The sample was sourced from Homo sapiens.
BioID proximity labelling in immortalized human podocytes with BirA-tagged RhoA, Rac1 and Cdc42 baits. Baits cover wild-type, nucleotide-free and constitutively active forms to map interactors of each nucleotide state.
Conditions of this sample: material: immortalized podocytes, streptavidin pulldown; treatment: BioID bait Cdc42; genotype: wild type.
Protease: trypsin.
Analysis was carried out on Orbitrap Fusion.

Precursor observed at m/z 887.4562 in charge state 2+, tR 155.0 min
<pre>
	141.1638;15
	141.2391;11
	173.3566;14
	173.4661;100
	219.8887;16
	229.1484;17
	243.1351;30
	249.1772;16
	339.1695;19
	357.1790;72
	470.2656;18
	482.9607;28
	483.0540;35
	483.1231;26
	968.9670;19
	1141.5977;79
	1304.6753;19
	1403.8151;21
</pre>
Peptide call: (fo)-TINLYPLTNYTFGTK
Posterior probability: 30%
Other possibilities: T(fo)INLYPLTNYTFGTK (10%)
Explained peaks for the first candidate: b2 243.1351; b3-H2O 339.1695; b3 357.1790; b4 470.2656; y10 1141.5977; y11 1304.6753